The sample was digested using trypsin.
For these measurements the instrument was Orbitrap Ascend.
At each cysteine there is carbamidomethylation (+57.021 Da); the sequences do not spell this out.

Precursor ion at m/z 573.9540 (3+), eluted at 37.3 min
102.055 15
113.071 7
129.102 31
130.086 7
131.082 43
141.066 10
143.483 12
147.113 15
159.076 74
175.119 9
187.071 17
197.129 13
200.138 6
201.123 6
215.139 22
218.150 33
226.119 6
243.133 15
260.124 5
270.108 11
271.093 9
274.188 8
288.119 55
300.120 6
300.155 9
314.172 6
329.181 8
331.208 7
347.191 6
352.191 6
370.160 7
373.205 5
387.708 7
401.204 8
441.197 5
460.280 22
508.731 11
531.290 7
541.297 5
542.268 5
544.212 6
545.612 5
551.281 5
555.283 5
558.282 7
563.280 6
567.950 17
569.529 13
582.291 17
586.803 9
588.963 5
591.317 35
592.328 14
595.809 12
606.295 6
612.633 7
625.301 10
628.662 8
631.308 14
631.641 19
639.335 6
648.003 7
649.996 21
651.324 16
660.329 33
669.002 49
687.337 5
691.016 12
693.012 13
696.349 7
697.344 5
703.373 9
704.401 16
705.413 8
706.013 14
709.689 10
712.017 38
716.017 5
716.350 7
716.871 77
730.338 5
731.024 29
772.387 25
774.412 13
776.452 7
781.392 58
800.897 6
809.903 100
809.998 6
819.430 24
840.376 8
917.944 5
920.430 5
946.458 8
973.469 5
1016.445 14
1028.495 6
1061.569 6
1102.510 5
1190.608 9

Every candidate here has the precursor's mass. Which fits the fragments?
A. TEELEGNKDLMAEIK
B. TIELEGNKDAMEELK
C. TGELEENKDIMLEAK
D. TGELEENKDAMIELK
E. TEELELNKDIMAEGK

Answer: C

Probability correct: 0.99
Peaks accounted for: 809.903 = y14^2+ | 716.871 = y12^2+ | 159.076 = b2 | 781.392 = y13^2+ | 288.119 = b3 | 131.082 = a2 | 591.317 = y5 | 218.150 = y2 | 660.329 = y11^2+ | 129.102 = y1-H2O | 772.387 = y13-H2O^2+ | 819.430 = y7 | 460.280 = y4 | 215.139 = internal EL-CO | 187.071 = internal GE | 567.950 = parent-H2O^3+ | 651.324 = y11-H2O^2+ | 704.401 = y6 | 243.133 = internal EL | 147.113 = y1 | 102.055 = Imm-E | 1016.445 = b9 | 595.809 = y10^2+ | 270.108 = b3-H2O | 508.731 = b9^2+ | 141.066 = b2-H2O | 300.155 = internal GEL | 586.803 = y10-H2O^2+ | 1190.608 = y10 | 401.204 = b4 | 329.181 = y3-H2O | 531.290 = y9^2+ | 130.086 = y1-NH3 | 200.138 = y2-H2O | 347.191 = y3 | 1061.569 = y9 | 314.172 = internal LEA | 800.897 = y14-H2O^2+ | 201.123 = y2-NH3 | 687.337 = b12^2+ | 260.124 = a3